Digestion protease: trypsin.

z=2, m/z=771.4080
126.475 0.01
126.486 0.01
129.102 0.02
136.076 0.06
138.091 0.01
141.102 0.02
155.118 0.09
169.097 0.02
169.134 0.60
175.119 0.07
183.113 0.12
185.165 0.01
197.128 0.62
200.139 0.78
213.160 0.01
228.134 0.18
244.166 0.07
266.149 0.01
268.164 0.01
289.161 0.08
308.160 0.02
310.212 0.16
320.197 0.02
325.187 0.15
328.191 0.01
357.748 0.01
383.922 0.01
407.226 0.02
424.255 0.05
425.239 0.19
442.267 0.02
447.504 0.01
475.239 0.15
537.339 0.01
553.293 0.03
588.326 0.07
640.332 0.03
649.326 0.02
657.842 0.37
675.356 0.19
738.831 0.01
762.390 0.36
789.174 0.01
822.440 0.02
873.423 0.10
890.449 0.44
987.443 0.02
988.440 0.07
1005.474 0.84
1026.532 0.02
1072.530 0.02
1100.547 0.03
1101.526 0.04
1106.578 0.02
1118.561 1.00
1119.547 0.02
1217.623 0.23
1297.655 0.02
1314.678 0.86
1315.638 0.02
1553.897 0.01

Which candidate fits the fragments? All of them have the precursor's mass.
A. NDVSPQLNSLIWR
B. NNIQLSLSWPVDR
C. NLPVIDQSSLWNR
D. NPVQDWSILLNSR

It's C: NLPVIDQSSLWNR. How many b and y ions match? 1 for A, 1 for B, 16 for C and 1 for D.

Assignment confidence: secure, 99%
Fragment matches:
1118.561	y9+
1314.678	y11+
1005.474	y8+
200.139	a2+
197.128	internal PV
169.134	internal PV-CO
890.449	y7+
657.842	y11++
762.390	y6+
1217.623	y10+
425.239	internal PVID
675.356	y5+
228.134	b2+
310.212	internal LPV
475.239	y3+
325.187	b3+
873.423	y7-NH3+
289.161	y2+
588.326	y4+
988.440	y8-NH3+
175.119	y1+
424.255	b4+
1101.526	y9-NH3+
553.293	internal PVIDQ
1100.547	y9-H2O+
640.332	internal PVIDQS
1297.655	y11-NH3+
649.326	y11-NH3++
308.160	b3-NH3+
407.226	b4-NH3+
537.339	b5+
213.160	internal VI
185.165	internal VI-CO